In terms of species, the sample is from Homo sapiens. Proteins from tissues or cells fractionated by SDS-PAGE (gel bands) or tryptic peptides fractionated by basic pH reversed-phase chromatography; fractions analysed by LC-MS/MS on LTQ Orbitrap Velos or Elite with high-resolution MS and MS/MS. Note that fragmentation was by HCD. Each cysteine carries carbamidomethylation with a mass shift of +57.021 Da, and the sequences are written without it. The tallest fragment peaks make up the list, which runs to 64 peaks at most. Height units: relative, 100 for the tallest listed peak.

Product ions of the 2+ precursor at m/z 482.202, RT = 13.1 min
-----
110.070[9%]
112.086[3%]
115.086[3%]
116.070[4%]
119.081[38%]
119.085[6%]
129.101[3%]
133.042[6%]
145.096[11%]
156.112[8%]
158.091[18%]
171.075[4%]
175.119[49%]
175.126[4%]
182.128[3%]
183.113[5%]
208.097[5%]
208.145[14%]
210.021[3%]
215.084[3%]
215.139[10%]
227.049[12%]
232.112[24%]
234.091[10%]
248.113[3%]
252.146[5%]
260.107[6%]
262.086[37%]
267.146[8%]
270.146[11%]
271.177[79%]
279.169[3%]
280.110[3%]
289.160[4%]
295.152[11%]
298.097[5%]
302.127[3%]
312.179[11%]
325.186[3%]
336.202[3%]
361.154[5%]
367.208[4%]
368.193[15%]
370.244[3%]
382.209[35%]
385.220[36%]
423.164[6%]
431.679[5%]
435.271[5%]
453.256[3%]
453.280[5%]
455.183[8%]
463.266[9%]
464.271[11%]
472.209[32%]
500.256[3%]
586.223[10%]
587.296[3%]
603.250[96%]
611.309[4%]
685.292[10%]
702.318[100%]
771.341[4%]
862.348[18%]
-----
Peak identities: 702.318 -> y5; 603.250 -> y4; 175.119 -> y1; 262.086 -> b2; 472.209 -> y3; 232.112 -> internal-CV-CO; 158.091 -> y1-NH3; 862.348 -> y6; 312.179 -> y2; 295.152 -> y2-NH3; 234.091 -> a2; 685.292 -> y5-NH3; 586.223 -> y4-NH3; 110.070 -> H immonium; 455.183 -> y3-NH3; 260.107 -> internal-CV; 423.164 -> y6-NH3++; 133.042 -> C(cam) immonium; 431.679 -> y6++; 298.097 -> internal-CH; 361.154 -> b3; 302.127 -> y4++; 112.086 -> R-NH3 immonium
Candidate: TCVMCHR
Assignment confidence: 0.99
Modifications: only the fixed ones
Elemental formula: C36H62N14O11S3
Calculated monoisotopic mass: 962.3885 Da
Backbone bonds with an ion: 6 of 6
From protein: Lipoma-preferred partner (LPP, Q93052)
Precursor neutral mass: 962.389 Da